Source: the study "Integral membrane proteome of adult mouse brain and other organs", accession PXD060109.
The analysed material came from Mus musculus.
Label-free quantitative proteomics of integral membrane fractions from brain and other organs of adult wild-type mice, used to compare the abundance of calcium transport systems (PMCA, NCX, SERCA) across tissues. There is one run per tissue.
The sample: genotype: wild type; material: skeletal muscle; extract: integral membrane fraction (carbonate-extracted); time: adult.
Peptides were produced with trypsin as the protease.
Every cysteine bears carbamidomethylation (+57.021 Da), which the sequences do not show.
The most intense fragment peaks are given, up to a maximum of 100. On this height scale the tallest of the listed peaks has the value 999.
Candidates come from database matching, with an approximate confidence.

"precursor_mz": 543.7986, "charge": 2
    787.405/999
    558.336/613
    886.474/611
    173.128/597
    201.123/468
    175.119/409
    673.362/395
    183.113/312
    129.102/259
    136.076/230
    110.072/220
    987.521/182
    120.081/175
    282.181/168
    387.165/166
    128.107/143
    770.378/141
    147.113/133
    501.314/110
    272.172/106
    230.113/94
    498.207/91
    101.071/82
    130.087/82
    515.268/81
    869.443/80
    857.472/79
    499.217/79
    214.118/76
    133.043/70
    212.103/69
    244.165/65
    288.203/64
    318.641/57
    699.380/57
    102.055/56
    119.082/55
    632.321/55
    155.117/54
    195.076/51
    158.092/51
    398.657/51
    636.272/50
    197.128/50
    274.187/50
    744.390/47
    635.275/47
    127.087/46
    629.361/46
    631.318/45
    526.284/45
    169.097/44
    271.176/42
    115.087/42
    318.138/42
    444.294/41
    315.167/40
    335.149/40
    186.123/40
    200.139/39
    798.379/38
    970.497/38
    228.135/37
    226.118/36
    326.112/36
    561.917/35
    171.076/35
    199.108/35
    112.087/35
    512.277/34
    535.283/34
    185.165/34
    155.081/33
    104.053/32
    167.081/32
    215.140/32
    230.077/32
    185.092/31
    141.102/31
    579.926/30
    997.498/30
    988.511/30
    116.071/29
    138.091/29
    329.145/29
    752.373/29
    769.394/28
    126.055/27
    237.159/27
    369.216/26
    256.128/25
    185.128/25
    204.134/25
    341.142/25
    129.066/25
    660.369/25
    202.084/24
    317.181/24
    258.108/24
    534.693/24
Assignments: 112.087 Imm-R-NH3, 158.092 y1-NH3, 173.128 a2, 175.119 y1, 183.113 b2-H2O, 186.123 internal VN-CO, 201.123 b2, 202.084 internal ND-CO, 214.118 internal VN, 230.077 internal ND, 271.176 y2-NH3, 282.181 b3-H2O, 288.203 y2, 315.167 internal TVN, 329.145 internal VND, 444.294 y4, 501.314 y5, 535.283 prec-NH3^2, 558.336 y6, 673.362 y7, 769.394 y8-H2O, 770.378 y8-NH3, 787.405 y8, 869.443 y9-NH3, 886.474 y9, 970.497 y10-NH3, 987.521 y10
Suggested sequence: VTVNDGGGVLR
Est. probability: 99%
Could also be: none in contention
Chemical formula: C45H79N15O16
Calculated mass: 1085.5829 Da
Explained intensity: 57%
Backbone bonds with an ion: 9 of 10
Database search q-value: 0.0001
Source protein: UDP-GalNAc:beta-1,3-N-acetylgalactosaminyltransferase 2 (B3galnt2, Q8BG28)
Protein positions: 243-253
Observed mass: 1085.583 Da
Order not fixed by the main ion series: G8-V9